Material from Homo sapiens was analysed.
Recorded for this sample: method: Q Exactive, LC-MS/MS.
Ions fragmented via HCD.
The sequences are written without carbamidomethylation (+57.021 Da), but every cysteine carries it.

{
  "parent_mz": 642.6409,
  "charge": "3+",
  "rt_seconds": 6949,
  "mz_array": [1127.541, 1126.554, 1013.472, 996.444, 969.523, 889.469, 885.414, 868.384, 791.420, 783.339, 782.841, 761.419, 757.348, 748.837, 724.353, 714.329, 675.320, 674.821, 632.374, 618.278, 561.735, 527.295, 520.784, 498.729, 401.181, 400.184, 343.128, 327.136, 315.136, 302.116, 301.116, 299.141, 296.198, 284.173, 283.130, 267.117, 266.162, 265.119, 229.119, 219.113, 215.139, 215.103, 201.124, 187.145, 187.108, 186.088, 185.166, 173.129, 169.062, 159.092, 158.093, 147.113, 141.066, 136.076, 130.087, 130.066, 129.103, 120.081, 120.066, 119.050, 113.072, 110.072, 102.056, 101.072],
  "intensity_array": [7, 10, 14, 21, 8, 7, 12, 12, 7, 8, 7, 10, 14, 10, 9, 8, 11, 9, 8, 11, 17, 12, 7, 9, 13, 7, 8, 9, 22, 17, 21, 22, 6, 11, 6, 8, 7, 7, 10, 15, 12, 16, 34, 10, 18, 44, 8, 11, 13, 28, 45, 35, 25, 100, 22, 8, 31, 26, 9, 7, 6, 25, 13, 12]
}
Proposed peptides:
* NADVVDWIQQDDGSVHK (confidence 99%)
PTMs: none; Bond coverage: 11 of 16; Taxon: Homo sapiens; Measured neutral mass: 1924.901 Da
Ions assigned:
y1+: 147.113
y2+: 284.173
y5+: 527.295
y7+: 757.348
y8+: 885.414
y9+: 1013.472
y10+: 1126.554
y12++: 714.329
b2+: 186.088
b3+: 301.116
b4+: 400.184
y1-H2O+: 129.103
y1-NH3+: 130.087
y2-H2O+: 266.162
y8-NH3+: 868.384
y9-NH3+: 996.444
y9-NH3++: 498.729
b2-NH3+: 169.062
b7-NH3+: 783.339
a2+: 158.093
int VDW: 401.181
Imm-Q: 101.072
Imm-H: 110.072
Imm-W: 159.092